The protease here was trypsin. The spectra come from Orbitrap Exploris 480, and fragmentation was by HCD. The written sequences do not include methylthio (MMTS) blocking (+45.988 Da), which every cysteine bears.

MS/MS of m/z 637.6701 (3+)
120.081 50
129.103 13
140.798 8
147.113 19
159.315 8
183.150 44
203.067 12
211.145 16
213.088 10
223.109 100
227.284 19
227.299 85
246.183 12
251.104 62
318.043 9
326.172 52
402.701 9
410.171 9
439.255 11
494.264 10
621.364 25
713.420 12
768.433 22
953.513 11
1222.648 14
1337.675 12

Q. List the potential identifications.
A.
  SYLPIDPATNAFFDLVK (confidence 99%)

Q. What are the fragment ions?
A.
mz,ion
120.08,imm(F)
129.10,y1-H2O
147.11,y1
183.15,int(LP-CO)
211.15,int(LP)
213.09,int(DP)
223.11,a2
246.18,y2
251.10,b2
326.17,int(PID)
410.17,int(FFD)
439.26,int(LPID)
494.26,int(PIDPA)
621.36,y5
768.43,y6
953.51,y8
1222.65,y11
1337.68,y12

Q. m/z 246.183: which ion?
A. m/z 246.183 is due to y2, that is, the last 2 residues (VK), charge 1+.

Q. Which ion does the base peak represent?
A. Identity of m/z 223.109: a2 - the first 2 residues (SY), charge 1+, minus CO.

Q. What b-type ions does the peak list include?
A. b2.

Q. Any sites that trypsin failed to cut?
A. Missed sites: 0.